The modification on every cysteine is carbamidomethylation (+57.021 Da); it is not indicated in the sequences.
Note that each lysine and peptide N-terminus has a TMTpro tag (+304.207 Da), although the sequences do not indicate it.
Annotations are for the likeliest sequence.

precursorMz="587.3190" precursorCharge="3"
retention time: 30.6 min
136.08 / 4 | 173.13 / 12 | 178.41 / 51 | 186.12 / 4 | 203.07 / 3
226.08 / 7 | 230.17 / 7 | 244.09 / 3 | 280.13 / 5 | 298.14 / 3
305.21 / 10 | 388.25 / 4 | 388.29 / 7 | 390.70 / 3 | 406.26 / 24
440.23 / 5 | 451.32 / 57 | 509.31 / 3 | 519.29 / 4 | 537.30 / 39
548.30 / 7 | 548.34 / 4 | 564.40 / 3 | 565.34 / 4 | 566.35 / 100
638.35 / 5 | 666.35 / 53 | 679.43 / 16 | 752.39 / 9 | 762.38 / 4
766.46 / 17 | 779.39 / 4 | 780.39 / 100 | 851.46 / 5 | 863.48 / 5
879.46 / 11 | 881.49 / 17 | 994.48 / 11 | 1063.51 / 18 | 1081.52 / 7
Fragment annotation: {"566.35": "y2", "780.39": "b4", "451.32": "y1", "666.35": "b3", "537.30": "b2", "406.26": "b1", "1063.51": "b7-H2O", "881.49": "y5", "766.46": "y4", "679.43": "y3", "879.46": "b5", "994.48": "b6", "305.21": "whole tag", "752.39": "a4", "226.08": "internal-EN-H2O", "1081.52": "b7", "638.35": "a3", "851.46": "a5", "863.48": "y5-H2O", "762.38": "b4-H2O", "519.29": "b2-H2O", "548.34": "y2-H2O", "244.09": "internal-EN", "509.31": "a2", "203.07": "internal-DS"}
Putative peptide: TMENVDSLDK
How sure: 99%
Other contenders: none in contention
Modifications: only the fixed ones
Calculated mass: 1758.9319 Da
Mass error: +1.9 ppm
Explained intensity: 81%
Protein: Paired amphipathic helix protein Sin3a (SIN3A, Q96ST3)
Position in protein: 1155-1164
Species: Homo sapiens
Precursor neutral mass: 1758.935 Da

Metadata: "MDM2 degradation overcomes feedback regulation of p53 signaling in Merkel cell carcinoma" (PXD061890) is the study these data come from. The sample was prepared from Homo sapiens. Enzyme: trypsin. Peptides were fragmented with HCD and the spectra were recorded on Orbitrap Fusion Lumos.